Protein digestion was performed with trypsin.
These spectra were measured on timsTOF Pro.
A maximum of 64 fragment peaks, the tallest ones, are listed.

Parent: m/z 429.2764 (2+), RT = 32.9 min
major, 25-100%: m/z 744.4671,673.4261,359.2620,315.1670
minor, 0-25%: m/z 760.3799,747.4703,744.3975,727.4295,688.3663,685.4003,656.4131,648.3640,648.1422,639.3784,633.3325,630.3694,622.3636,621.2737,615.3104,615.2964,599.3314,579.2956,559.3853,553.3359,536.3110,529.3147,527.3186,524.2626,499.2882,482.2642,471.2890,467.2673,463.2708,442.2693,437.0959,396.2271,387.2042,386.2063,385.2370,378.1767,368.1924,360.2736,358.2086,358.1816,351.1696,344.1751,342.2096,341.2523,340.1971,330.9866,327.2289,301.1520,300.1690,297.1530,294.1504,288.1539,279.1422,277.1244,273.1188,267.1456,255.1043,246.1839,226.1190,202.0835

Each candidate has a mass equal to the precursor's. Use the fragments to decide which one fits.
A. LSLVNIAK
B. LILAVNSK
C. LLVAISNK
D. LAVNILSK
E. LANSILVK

LANSILVK (E). b and y ions that find a matching peak: 2 for A, 1 for B, 1 for C, 2 for D and 7 for E.

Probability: 0.99
Fragment annotation: y7 (744.47) | y6 (673.43) | NSI internal (315.17) | y3 (359.26) | b4 (386.21) | y7-NH3 (727.43) | y5 (559.39) | b5-NH3 (482.26) | b4-H2O (368.19) | b5 (499.29) | NS internal (202.08) | ANS internal (273.12) | y6-NH3 (656.41) | y2 (246.18) | a4 (358.21)